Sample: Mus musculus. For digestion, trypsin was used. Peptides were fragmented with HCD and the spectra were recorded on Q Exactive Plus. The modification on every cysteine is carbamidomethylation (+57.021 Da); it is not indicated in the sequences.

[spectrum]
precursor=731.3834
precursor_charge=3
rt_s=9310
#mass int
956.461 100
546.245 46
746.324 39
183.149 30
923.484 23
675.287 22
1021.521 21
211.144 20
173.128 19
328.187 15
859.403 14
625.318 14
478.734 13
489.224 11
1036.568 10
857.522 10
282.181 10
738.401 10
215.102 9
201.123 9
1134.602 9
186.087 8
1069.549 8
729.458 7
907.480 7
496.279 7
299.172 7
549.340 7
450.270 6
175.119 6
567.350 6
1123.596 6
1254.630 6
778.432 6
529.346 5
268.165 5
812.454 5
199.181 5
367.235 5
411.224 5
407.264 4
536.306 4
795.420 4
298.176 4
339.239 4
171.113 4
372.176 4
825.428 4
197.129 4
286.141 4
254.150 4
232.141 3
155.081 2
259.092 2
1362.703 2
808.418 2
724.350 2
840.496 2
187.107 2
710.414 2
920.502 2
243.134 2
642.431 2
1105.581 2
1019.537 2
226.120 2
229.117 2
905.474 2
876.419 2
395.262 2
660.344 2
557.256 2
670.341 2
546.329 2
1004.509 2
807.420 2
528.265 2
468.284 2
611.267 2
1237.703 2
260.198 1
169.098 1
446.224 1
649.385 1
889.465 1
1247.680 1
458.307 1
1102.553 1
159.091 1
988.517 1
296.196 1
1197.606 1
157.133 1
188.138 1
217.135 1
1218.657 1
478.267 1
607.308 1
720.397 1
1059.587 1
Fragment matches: 175.119: y1, 232.141: y2, 489.224: y4, 546.245: y5, 675.287: y6, 746.324: y7, 859.403: y8, 956.461: y9, 478.734: y9++, 1069.549: y10, 1197.606: y11, 1254.630: y12, 201.123: b2, 298.176: b3, 468.284: b5, 567.350: b6, 825.428: b8, 1123.596: b11, 450.270: b5-H2O, 549.340: b6-H2O, 807.420: b8-H2O, 920.502: b9-H2O, 1105.581: b11-H2O, 173.128: a2, 155.081: int(GP), 171.113: int(LG), 183.149: int(LP-CO), 186.087: int(GQ), 211.144: int(LP), 229.117: int(VE), 243.134: int(EL), 259.092: int(EE), 268.165: int(PLG), 282.181: int(PLA), 286.141: int(GVE), 299.172: int(LGQ), 367.235: int(PLGV), 372.176: int(EEL), 395.262: int(LPLA), 411.224: int(PLAE), 496.279: int(PLGVE), 625.318: int(PLGVEE)
Best candidate: SLPLGVEELGQLPLAEGPCGR
ID confidence: 99%
Modifications: only the fixed ones
Formula: C95H158N26O31S
Calculated mass: 2191.1307 Da
Matched intensity: 67%
Protein: Regulator of G-protein signaling 14 (Rgs14, P97492)
Position in protein: 218-238
Order not fixed by the main ion series: S1-L2, L4-G5, P18-C19